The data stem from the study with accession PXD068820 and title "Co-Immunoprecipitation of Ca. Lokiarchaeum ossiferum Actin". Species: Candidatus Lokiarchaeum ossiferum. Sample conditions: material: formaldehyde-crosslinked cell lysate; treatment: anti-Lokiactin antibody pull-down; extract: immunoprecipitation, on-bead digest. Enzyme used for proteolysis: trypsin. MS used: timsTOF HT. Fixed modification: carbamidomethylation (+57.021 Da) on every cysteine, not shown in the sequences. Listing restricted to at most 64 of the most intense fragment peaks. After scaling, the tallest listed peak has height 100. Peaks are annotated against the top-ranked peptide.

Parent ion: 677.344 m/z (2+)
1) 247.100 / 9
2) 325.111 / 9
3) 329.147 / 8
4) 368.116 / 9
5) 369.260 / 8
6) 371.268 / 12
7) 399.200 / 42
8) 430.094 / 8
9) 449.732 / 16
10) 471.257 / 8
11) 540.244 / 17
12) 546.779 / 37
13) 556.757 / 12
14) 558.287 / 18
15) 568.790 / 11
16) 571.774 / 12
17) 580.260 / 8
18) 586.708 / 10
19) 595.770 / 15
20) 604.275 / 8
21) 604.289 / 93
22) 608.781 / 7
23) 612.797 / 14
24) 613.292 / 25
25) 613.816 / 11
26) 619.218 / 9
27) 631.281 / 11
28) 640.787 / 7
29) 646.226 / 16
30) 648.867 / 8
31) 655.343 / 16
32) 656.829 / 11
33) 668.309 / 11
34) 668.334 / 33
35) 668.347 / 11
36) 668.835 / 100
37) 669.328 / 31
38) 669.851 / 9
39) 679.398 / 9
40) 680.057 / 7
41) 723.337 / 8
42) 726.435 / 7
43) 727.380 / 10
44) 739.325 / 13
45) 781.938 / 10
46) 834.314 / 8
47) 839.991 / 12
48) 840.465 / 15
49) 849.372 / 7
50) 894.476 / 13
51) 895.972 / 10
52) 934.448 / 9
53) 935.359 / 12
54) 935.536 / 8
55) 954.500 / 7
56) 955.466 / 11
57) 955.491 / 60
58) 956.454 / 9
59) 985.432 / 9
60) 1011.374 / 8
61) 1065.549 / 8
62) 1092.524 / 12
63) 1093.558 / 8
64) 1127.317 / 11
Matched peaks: 369.260 (b3), 399.200 (y3), 546.779 (b9^2+), 595.770 (b10-NH3^2+), 604.289 (b10^2+), 668.334 (precursor-H2O^2+), 668.835 (precursor-NH3^2+), 723.337 (y6-H2O), 840.465 (b7), 955.491 (b8), 985.432 (y8), 1092.524 (b9)
ID: LVRDELNDHDK
Match confidence: good, 90%
Modifications: none | Calculated mass: 1352.6684 Da | Cleavages seen: 5 of 10 | Protein match: D-amino acid dehydrogenase (NEF87_004804, A0ABY6HYB0) | Organism: Candidatus Lokiarchaeum | Neutral mass: 1352.673 Da | Order taken from the database: L1-R3, D4-N7